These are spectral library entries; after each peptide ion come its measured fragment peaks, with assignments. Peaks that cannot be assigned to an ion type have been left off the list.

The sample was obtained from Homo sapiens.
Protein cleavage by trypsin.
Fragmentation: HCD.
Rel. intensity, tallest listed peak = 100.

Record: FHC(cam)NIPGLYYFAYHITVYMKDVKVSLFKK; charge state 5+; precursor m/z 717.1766
268.165=32 int(IPG)
275.206=13 y2
276.168=9 int(FK)
285.133=63 b2
299.137=46 int(YY-CO)
327.131=13 int(YY)
334.172=13 int(GLY)
422.272=9 y3
431.227=10 int(PGLY)
445.162=35 b3
519.231=15 int(FAYH)
559.203=99 b4
622.393=33 y5
644.293=44 a5
672.289=100 b5
721.460=14 y6
773.092=30 y19 3+
826.361=49 b7
843.484=14 y14 2+
849.539=16 y7
939.441=54 b8
968.544=28 y16 2+
969.053=38 y16 2+ iso1
1050.095=13 y17 2+
1063.633=39 y9
1085.600=16 y18 2+
1159.130=34 y19 2+
Confidence in the match: 0.99